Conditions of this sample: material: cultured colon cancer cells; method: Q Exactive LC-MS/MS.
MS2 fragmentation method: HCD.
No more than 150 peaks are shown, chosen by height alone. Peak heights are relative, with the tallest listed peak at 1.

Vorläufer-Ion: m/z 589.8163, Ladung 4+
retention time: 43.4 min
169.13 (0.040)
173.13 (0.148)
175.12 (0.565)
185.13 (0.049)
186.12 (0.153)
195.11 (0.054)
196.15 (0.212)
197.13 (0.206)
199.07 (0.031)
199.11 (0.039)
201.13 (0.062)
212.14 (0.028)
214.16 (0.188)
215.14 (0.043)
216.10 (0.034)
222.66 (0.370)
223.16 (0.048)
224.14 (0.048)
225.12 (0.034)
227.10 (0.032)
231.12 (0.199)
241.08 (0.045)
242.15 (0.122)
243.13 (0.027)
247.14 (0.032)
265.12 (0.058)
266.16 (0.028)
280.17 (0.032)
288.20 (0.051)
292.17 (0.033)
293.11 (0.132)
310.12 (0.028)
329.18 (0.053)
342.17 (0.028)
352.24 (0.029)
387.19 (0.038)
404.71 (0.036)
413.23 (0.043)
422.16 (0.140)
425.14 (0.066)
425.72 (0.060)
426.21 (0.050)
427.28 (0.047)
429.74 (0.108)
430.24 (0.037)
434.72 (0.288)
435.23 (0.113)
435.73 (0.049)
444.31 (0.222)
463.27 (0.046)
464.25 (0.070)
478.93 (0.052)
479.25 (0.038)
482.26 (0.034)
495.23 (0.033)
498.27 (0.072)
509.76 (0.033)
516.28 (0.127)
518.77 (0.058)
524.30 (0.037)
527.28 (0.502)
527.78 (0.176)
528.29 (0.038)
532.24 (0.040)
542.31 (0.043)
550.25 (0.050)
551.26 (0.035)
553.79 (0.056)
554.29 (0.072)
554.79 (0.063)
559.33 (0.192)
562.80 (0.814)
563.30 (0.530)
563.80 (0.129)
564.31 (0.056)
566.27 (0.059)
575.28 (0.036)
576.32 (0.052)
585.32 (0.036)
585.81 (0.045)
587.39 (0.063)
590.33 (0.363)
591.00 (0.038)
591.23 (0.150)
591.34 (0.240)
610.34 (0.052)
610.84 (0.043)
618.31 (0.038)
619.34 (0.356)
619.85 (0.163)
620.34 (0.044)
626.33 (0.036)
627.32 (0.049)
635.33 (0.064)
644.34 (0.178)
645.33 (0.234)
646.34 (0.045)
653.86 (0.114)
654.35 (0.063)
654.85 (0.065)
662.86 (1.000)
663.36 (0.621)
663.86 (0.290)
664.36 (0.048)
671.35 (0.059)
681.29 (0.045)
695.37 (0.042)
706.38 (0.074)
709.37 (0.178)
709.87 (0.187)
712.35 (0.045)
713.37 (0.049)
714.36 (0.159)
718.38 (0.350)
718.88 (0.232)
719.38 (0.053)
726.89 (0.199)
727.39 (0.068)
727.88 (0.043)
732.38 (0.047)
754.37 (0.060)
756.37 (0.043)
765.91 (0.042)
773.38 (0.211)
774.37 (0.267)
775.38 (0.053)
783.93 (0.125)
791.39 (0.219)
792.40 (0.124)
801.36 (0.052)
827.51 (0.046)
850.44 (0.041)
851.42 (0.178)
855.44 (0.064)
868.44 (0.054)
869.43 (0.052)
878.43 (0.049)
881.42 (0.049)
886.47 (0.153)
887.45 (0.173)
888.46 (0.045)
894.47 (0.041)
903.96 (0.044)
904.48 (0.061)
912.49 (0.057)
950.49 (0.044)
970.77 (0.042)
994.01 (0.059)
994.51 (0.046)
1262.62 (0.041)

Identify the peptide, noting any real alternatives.
QIKYEELQSLAGKHGDDLRR
Estimated probability: 99%

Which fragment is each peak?
175.12 -> y1; 444.31 -> y3; 222.66 -> y3++; 559.33 -> y4; 280.17 -> y4++; 868.44 -> y7; 434.72 -> y7++; 527.28 -> y9++; 562.80 -> y10++; 619.34 -> y11++; 413.23 -> y11+++; 662.86 -> y12++; 726.89 -> y13++; 912.49 -> y16++; 994.01 -> y17++; 242.15 -> b2; 791.39 -> b6; 904.48 -> b7; 427.28 -> y3-NH3; 542.31 -> y4-NH3; 713.37 -> y6-H2O; 714.36 -> y6-NH3; 850.44 -> y7-H2O; 851.42 -> y7-NH3; 425.72 -> y7-H2O++; 426.21 -> y7-NH3++; 518.77 -> y9-NH3++; 553.79 -> y10-H2O++; 554.29 -> y10-NH3++; 610.34 -> y11-H2O++; 653.86 -> y12-H2O++; 718.38 -> y13-NH3++; 903.96 -> y16-NH3++; 224.14 -> b2-H2O; 225.12 -> b2-NH3; 352.24 -> b3-H2O; 516.28 -> b4-NH3; 644.34 -> b5-H2O; 645.33 -> b5-NH3; 773.38 -> b6-H2O; 774.37 -> b6-NH3; 387.19 -> b6-H2O++; 886.47 -> b7-H2O; 887.45 -> b7-NH3; 214.16 -> a2; 585.32 -> precursor-H2O++++; 173.13 -> internal-SL-CO; 185.13 -> internal-LA; 186.12 -> internal-GK; 201.13 -> internal-SL; 215.14 -> internal-EL-CO; 216.10 -> internal-QS; 243.13 -> internal-EL; 265.12 -> internal-YE-CO; 292.17 -> internal-KY; 293.11 -> internal-YE; 310.12 -> internal-HGD; 329.18 -> internal-LQS; 422.16 -> internal-YEE; 425.14 -> internal-HGDD; 550.25 -> internal-KYEE; 223.16 -> y3++ 13C; 435.23 -> y7++ 13C; 435.73 -> y7++ 13C2; 527.78 -> y9++ 13C; 551.26 -> internal-KYEE 13C; 554.79 -> y10-NH3++ 13C; 563.30 -> y10++ 13C; 563.80 -> y10++ 13C2; 564.31 -> y10++ 13C3; 610.84 -> y11-H2O++ 13C; 619.85 -> y11++ 13C; 620.34 -> y11++ 13C2; 646.34 -> b5-NH3 13C; 654.35 -> y12-H2O++ 13C; 663.36 -> y12++ 13C; 663.86 -> y12++ 13C2; 718.88 -> y13-NH3++ 13C; 719.38 -> y13-NH3++ 13C2; 727.39 -> y13++ 13C; 775.38 -> b6-NH3 13C; 792.40 -> b6 13C; 888.46 -> b7-NH3 13C; 994.51 -> y17++ 13C

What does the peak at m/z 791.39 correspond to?
Ion b6 is the peak at m/z 791.39: the first 6 residues (QIKYEE), charge 1+.

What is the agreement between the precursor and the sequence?
The expected m/z is 589.8147, making the error +2.8 ppm.

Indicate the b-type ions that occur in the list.
b2, b6 and b7.